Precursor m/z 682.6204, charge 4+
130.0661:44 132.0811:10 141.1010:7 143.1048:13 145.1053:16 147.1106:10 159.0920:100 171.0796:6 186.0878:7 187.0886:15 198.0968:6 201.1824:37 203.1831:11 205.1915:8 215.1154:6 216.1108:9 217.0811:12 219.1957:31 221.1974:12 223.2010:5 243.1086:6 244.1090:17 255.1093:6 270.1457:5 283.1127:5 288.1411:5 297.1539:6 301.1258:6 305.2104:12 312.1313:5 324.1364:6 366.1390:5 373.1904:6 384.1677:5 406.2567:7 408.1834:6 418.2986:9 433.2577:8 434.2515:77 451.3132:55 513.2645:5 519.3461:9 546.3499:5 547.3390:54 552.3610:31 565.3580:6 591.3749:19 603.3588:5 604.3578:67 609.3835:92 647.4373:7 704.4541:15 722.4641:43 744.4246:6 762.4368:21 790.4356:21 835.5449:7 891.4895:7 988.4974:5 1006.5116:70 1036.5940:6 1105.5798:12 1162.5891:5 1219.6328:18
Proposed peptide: [iTRAQ8plex]-EIGWTDVGGWTGQGGSILGTK[iTRAQ8plex], almost certain
Mods: an iTRAQ 8-plex tag on the N-terminus and an iTRAQ 8-plex tag on K21; Monoisotopic mass: 2726.4489 Da; Cleavages seen: 14 of 20; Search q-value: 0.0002; Protein match: ATP-dependent 6-phosphofructokinase, platelet type (PFKP, Q01813); Protein's organism: Homo sapiens; Residues the ladder does not order: W10-S16
Annotated peaks:
  451.3132 y1
  552.3610 y2
  609.3835 y3
  722.4641 y4
  835.5449 y5
  434.2515 b1
  547.3390 b2
  604.3578 b3
  790.4356 b4
  891.4895 b5
  1006.5116 b6
  1105.5798 b7
  1162.5891 b8
  1219.6328 b9
  591.3749 y3-18
  704.4541 y4-18
  988.4974 b6-18
  406.2567 a1
  519.3461 a2
  762.4368 a4
  186.0878 int. GQ
  216.1108 int. GW-28
  217.0811 int. TD
  243.1086 int. GQG
  244.1090 int. GW
  301.1258 int. GGW
  159.0920 imm. W
  305.2104 tag ion

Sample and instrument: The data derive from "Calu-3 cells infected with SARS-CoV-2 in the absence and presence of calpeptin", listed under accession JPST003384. Taxon: Homo sapiens. Experimental condition: strain: Calu-3; material: cells. The digesting enzyme was trypsin. These spectra were measured on TripleTOF 5600.